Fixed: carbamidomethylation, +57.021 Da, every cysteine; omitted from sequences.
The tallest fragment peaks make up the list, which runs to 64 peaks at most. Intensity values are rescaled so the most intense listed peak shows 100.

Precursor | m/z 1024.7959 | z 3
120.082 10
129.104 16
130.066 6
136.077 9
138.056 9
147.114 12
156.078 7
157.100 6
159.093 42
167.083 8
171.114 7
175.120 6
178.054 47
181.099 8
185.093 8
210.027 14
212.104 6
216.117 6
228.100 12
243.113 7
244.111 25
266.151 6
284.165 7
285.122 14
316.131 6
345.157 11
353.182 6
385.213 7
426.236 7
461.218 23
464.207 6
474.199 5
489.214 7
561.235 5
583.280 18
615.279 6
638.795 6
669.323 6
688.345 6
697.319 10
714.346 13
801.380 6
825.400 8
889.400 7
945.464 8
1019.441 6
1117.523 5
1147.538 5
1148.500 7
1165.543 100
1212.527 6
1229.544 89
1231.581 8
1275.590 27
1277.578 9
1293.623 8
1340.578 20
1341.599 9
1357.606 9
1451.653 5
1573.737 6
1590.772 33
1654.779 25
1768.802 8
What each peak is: 147.114 y1, 889.400 y7, 1229.544 y11, 615.279 y11(2+), 1357.606 y12, 1654.779 y15, 1768.802 y16, 489.214 b5, 129.104 y1-18, 688.345 y6-64, 1165.543 y11-64, 1212.527 y11-17, 583.280 y11-64(2+), 1340.578 y12-17, 1590.772 y15-64, 228.100 b3-18, 285.122 b4-18, 461.218 a5, 212.104 int(PGG), 266.151 int(PSV-18), 284.165 int(PSV), 345.157 int(TGW), 385.213 int(PSVT), 426.236 int(PTVQ), 474.199 int(TGWE), 159.093 imm. W
Assignment: GSTGWESPSVTSQNPTVQPGGEHM(+15.99)NSWAK
Confidence in the match: probable, 90%
Runners-up: none
PTMs: oxidation on M24 | Formula: C130H194N38O47S | Intensity explained: 58% | Protein match: Trinucleotide repeat-containing gene 6C protein (TNRC6C, Q9HCJ0) | Protein's organism: Homo sapiens | Order not fixed by the main ion series: G1-W5, E6-Q13, P15-V17, P19-E22, H23-A28

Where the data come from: Source organism: Homo sapiens. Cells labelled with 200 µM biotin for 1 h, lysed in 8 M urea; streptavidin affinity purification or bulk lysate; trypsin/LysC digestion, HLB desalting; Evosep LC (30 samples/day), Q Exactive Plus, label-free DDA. Protease used: trypsin. Processing: isotope clusters collapsed and converted to charge 1; other peaks left as measured.